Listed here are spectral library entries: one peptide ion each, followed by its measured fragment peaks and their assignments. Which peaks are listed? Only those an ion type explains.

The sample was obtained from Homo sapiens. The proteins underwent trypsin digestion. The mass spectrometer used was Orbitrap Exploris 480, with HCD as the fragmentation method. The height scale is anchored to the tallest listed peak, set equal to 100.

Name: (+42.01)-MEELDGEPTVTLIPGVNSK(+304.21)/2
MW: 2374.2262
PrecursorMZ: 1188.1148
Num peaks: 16
174.059 24 b1
181.097 11 PT-H2O internal
199.108 12 PT internal
241.082 8 EE-H2O internal
259.092 38 EE internal
303.101 34 b2
305.215 12 whole tag
399.223 11 PTVT internal
432.144 45 b3
451.320 19 y1
512.308 11 PTVTL internal
538.351 13 y2
545.228 19 b4
652.396 16 y3
905.537 100 y6
1018.623 15 y7
Est. probability: 99%